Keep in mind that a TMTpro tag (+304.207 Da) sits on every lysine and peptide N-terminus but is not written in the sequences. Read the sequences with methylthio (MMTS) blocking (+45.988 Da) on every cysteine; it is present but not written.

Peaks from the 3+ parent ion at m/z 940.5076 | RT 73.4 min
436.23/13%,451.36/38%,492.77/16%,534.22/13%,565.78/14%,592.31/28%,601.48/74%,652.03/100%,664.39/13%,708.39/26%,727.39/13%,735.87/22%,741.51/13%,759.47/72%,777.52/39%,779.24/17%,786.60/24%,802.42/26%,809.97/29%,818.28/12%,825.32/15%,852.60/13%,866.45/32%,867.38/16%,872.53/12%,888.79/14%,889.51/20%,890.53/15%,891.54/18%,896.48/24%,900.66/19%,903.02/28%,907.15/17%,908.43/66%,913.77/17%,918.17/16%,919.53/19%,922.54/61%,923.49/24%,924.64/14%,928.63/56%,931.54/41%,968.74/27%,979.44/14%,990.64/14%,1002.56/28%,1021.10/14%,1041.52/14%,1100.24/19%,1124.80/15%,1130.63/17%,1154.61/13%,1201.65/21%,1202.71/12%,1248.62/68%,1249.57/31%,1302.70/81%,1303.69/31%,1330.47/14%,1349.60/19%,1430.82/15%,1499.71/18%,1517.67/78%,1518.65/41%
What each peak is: 534.22 y6, 708.39 y8, 779.24 y9, 866.45 y10, 979.44 y11, 1248.62 y14, 1349.60 y15, 1517.67 y17, 759.47 y17(2+), 809.97 y18(2+), 592.31 b3, 802.42 b5, 889.51 b6, 1002.56 b7, 1130.63 b8, 1201.65 b9, 601.48 b9(2+), 1302.70 b10, 786.60 b13(2+), 1021.10 b18(2+), 1100.24 b20(2+), 1499.71 y17-H2O, 777.52 b13-H2O(2+), 968.74 b17-H2O(2+), 451.36 a2, 867.38 y10 isotope, 1202.71 b9 isotope, 1249.57 y14 isotope, 1303.69 b10 isotope, 1518.65 y17 isotope
Potential peptides:
  SSLPISLQATPATPATLSASSSAGGSR - 0.99
Modifications: only the fixed ones; Formula: C113[13C]7H204N32[15N]2O43; Monoisotopic mass: 2818.4997 Da; Cleavages seen: 15 of 26; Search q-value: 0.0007; Taxon: Homo sapiens

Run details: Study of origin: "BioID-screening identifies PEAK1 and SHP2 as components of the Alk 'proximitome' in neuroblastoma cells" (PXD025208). Organism of origin: Homo sapiens. Digest: trypsin. Which instrument and fragmentation? Orbitrap Fusion Lumos and CID. Fragment m/z values are accurate only to about 0.5.